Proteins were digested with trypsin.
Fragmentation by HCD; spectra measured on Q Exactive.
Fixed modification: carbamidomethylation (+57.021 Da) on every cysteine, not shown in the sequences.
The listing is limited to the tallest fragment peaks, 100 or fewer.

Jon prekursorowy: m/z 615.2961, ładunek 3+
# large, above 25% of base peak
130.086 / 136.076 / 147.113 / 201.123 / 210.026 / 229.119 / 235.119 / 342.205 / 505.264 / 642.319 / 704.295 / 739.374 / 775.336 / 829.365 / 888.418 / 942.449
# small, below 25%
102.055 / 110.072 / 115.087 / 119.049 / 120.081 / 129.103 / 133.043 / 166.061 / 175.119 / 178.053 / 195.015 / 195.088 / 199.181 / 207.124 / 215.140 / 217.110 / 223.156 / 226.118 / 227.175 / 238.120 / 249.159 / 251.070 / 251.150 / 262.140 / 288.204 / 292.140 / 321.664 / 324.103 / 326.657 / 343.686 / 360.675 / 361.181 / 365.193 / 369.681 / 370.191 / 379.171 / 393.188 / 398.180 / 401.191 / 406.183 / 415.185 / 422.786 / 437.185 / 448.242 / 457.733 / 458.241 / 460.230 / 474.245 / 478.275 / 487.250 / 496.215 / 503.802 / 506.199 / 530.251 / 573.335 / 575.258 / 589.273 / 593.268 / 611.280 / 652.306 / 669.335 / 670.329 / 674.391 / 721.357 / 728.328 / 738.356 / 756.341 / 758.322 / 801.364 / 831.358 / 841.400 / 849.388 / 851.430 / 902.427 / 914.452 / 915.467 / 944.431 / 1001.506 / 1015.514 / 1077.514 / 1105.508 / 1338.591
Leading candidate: TGPHIYCIYPHGSVDK, 99%
Modifications: only the fixed ones | Calculated monoisotopic mass: 1842.8723 Da | Intensity explained: 52% | Bond coverage: 10 of 15 | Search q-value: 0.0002 | Measured neutral mass: 1842.866 Da
Assignments: 147.113 y(1) | 262.140 y(2) | 448.242 y(4) | 505.264 y(5) | 642.319 y(6) | 321.664 y(6)²⁺ | 739.374 y(7) | 370.191 y(7)²⁺ | 902.427 y(8) | 1015.514 y(9) | 393.188 b(4) | 669.335 b(6) | 829.365 b(7) | 415.185 b(7)²⁺ | 942.449 b(8) | 1105.508 b(9) | 849.388 b(15)²⁺ | 129.103 y(1)-H2O | 130.086 y(1)-NH3 | 487.250 y(5)-H2O | 721.357 y(7)-H2O | 361.181 y(7)-H2O²⁺ | 238.120 b(3)-H2O | 406.183 b(7)-H2O²⁺ | 365.193 a(4) | 914.452 a(8) | 1077.514 a(9) | 195.088 HG internal | 207.124 PH-CO internal | 223.156 HI-CO internal | 235.119 PH internal | 251.150 HI internal | 292.140 GPH internal | 324.103 YC internal | 379.171 PHGS internal | 398.180 YPH internal | 437.185 IYC internal | 593.268 PHGSVD internal | 110.072 imm(H) | 133.043 imm(C(cam)) | 136.076 imm(Y)